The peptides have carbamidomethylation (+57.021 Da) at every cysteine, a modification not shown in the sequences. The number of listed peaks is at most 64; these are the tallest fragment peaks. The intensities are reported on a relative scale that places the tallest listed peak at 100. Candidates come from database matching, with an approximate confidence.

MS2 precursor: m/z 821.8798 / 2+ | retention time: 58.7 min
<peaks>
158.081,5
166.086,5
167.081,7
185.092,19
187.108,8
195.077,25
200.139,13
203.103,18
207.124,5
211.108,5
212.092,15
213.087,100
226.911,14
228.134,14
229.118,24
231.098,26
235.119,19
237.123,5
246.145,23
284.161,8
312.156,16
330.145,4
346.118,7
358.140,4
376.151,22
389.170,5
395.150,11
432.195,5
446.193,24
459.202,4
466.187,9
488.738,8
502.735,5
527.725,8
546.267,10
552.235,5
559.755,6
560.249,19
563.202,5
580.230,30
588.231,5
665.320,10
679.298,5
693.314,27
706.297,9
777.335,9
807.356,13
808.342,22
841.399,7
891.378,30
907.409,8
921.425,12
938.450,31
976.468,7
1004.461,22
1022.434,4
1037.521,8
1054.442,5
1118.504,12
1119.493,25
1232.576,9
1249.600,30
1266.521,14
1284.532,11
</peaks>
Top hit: ETYPDVPHCANINI
Reliability: toss-up, 50%
Alternatives: ETYPDVPHCANINL [toss-up, 50%]
Leucine and isoleucine cannot be told apart here.
Measured neutral mass: 1641.745 Da
Peaks accounted for (best match):
203.103	a2
213.087	b2-H2O
228.134	y2-H2O
229.118	y2-NH3
231.098	b2
246.145	y2
312.156	PDV internal
346.118	CAN internal
376.151	b3-H2O
395.150	PHC internal
459.202	CANI internal
466.187	PHCA internal
546.267	PDVPH internal
580.230	PHCAN internal
588.231	b5-H2O
693.314	PHCANI internal
706.297	PDVPHC internal
841.399	y7
938.450	y8
1037.521	y9
1232.576	y11-NH3
1249.600	y11
1266.521	b11-H2O
1284.532	b11

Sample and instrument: Protein cleavage by trypsin. Data were collected with HCD fragmentation on Orbitrap Exploris 480.